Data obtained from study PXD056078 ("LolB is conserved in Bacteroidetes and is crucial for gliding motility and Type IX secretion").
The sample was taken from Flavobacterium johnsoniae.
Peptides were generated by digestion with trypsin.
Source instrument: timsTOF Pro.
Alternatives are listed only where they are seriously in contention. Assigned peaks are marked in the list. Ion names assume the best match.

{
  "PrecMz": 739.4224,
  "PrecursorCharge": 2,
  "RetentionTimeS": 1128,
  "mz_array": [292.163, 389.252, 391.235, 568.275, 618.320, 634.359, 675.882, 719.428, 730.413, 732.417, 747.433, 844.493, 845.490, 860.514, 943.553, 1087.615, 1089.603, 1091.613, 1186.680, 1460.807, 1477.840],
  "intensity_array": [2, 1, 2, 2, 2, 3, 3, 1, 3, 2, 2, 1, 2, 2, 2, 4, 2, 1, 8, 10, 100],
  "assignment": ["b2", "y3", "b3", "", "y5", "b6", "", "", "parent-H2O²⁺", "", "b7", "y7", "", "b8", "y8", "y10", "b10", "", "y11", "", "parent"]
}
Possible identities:
  KYVGSVILNDNKK, 0.99
Precursor mass error: +0.1 ppm
Intensity explained: 86%
Bond coverage: 7 of 12
Protein: Outer membrane receptor for ferrienterochelin and colicins (SAMN05444388_103236, A0A1M5KW87)
Order taken from the database: K1-Y2, G4-S5, N9-D10, N11-K13